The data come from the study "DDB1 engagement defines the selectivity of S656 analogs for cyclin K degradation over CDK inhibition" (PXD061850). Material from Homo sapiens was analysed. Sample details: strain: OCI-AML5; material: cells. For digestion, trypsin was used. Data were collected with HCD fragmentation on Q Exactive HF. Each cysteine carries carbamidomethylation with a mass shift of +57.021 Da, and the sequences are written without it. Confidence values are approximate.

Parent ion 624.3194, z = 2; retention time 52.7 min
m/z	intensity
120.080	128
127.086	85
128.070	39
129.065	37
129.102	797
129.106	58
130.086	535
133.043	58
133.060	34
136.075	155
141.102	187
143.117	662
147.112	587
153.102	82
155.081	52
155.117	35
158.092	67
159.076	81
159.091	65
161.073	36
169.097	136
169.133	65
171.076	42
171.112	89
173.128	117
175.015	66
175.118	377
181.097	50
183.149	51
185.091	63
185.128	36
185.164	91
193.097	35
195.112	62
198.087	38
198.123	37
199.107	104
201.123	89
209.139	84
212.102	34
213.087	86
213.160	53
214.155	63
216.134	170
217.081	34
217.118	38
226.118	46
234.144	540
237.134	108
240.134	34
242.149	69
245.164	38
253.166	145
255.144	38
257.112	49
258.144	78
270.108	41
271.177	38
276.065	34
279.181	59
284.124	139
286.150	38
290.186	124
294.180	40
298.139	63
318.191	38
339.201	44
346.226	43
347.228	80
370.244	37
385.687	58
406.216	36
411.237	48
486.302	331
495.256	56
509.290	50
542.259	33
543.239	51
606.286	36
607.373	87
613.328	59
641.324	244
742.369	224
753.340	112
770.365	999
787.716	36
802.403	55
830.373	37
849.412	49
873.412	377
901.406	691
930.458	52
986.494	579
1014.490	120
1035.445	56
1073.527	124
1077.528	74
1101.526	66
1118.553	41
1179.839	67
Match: (+26)-LRDTEEMLSK
Reliability: 0.80
Close rivals: another sequence or form - 0.20
Measured neutral mass: 1246.624 Da
Peak annotations:
- y1-H2O, 129.102
- y1-NH3, 130.086
- y1, 147.112
- y2-H2O, 216.134
- y2-NH3, 217.118
- y2, 234.144
- b2-NH3, 279.181
- y3, 347.228
- b6²⁺, 385.687
- b3, 411.237
- b4-NH3, 495.256
- b9-H2O²⁺, 542.259
- a5, 613.328
- b5, 641.324
- a6, 742.369
- b6-NH3, 753.340
- b6, 770.365
- a7, 873.412
- b7, 901.406
- a8, 986.494
- b8, 1014.490
- a9, 1073.527
- b9, 1101.526